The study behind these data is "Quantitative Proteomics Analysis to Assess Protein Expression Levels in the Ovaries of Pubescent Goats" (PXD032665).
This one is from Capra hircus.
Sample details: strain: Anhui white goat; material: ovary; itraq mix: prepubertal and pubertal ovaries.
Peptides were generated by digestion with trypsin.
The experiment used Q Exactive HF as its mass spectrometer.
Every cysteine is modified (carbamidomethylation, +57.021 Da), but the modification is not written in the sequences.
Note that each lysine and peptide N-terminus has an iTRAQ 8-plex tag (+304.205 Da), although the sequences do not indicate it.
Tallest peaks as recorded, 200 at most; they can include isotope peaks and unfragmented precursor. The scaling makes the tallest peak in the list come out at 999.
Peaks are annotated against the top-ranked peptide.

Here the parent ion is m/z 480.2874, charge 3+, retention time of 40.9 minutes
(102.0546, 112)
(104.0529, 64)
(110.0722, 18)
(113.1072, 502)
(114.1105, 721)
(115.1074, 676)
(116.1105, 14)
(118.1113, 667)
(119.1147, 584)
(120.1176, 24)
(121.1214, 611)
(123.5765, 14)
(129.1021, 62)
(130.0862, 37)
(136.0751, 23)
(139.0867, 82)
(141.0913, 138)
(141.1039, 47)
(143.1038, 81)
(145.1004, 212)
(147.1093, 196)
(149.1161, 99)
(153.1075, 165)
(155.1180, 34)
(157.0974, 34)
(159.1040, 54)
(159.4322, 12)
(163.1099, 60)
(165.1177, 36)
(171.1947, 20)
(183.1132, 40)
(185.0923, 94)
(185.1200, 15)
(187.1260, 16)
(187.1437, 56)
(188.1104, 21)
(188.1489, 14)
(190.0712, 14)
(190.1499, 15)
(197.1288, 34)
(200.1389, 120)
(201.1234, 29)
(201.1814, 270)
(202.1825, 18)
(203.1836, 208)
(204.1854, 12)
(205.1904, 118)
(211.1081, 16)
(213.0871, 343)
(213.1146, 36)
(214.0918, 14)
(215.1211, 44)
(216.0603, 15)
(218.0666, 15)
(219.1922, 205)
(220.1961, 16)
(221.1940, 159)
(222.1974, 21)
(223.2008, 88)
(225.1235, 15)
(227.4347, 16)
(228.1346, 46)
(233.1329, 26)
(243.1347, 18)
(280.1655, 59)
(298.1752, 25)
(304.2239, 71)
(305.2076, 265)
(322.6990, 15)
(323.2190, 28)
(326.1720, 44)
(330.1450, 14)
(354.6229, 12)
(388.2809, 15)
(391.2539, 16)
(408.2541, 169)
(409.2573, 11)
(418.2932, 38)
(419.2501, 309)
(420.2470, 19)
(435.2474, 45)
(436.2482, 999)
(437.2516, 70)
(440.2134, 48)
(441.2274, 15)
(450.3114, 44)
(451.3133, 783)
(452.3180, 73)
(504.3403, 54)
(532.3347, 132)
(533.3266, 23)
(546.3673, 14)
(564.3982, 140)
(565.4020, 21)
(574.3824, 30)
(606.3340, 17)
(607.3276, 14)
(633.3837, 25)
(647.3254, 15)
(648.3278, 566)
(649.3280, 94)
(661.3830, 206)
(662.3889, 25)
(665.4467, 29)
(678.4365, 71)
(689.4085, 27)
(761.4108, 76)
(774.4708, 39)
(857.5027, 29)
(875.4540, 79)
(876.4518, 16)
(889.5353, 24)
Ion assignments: 451.31 (y1+), 564.40 (y2+), 678.44 (y3+), 436.25 (b1+), 648.33 (b3+), 761.41 (b4+), 875.45 (b5+), 408.25 (a1+), 440.21 (internal PDIN), 104.05 (Imm-M), 305.21 (intact tag), 113.11 (tag reporter), 114.11 (tag reporter), 115.11 (tag reporter), 116.11 (tag reporter), 118.11 (tag reporter), 119.11 (tag reporter), 120.12 (tag reporter), 121.12 (tag reporter), 409.26 (a1+ M+1), 437.25 (b1+ M+1), 452.32 (y1+ M+1), 565.40 (y2+ M+1), 649.33 (b3+ M+1), 876.45 (b5+ M+1)
Candidate peptides:
1. MPDINIK | highly likely, 90%
Mods: only the fixed ones
Measured neutral mass: 1437.840 Da
Residues whose order the peaks leave open: P2-D3